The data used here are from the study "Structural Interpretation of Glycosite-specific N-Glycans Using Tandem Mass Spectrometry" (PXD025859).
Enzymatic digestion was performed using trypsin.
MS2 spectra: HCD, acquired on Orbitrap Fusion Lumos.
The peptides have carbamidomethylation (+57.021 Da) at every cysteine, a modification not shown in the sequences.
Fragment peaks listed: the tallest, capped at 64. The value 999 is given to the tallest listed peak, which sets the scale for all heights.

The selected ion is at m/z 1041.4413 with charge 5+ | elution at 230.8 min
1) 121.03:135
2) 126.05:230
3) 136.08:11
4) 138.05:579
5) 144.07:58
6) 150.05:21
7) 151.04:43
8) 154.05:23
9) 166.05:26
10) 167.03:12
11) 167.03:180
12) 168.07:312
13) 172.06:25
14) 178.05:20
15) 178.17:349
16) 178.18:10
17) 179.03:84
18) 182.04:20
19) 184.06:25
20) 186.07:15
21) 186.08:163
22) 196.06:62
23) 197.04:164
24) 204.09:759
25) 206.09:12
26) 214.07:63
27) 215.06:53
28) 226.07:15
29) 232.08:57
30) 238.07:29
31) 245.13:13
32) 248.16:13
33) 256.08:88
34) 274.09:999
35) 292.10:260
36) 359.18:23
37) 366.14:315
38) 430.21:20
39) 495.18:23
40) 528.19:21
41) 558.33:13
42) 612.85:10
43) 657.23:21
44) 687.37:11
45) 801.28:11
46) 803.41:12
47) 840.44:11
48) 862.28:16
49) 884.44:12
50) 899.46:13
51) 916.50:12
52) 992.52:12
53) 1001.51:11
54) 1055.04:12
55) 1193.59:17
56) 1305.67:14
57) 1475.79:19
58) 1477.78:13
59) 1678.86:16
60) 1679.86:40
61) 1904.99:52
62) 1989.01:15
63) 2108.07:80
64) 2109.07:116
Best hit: LMNAPLYLAEWQNITK with an N-glycan of about 3298 Da, composition not settled (confidence 0.90)
Measured neutral mass: 5202.170 Da
Peak labels: Y immonium 136.08, HexNAc fragment 138.05, HexNAc fragment 144.07, HexNAc-2H2O 168.07, HexNAc-H2O 186.08, HexNAc 204.09, b2 245.13, y2 248.16, NeuAc-H2O 274.09, NeuAc 292.10, b3 359.18, HexHexNAc 366.14, b4 430.21, Hex2HexNAc 528.19, internal-PLYLA 558.33, HexHexNAcNeuAc 657.23, internal-PLYLAE 687.37, b7 803.41, b8 916.50, y12 1475.79, Y0 1904.99, Y1 2108.07, Y1 iso1 2109.07